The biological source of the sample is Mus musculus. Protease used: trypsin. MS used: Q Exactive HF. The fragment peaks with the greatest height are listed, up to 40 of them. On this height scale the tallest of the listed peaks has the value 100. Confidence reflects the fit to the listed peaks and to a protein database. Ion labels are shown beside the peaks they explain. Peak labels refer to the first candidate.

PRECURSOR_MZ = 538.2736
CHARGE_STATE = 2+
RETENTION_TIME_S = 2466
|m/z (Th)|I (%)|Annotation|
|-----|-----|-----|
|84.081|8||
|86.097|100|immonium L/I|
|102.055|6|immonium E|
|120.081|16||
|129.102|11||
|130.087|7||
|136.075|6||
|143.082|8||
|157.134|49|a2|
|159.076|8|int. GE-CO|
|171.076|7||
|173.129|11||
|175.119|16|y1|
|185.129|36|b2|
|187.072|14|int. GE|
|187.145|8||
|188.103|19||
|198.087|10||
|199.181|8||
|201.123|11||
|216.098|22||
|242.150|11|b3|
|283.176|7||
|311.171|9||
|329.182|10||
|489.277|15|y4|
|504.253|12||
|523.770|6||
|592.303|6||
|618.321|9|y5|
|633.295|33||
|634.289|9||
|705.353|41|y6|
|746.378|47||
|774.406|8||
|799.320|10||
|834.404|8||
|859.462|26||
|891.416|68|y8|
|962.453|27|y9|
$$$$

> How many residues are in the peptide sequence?
10 residues.

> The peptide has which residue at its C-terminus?
Arginine, i.e. R.

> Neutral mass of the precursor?
1074.533 Da, obtained as 2 × (m/z − 1.00728).

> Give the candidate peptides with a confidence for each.
LAGESESNLR
Certainty: confident
Lower-ranked matches: none in contention
Further peaks fit a co-eluting peptide: NTLLENSQR (2+), giving b2 216.10, b3 329.18, y4 504.25, y5 633.30, y6 746.38, y7 859.46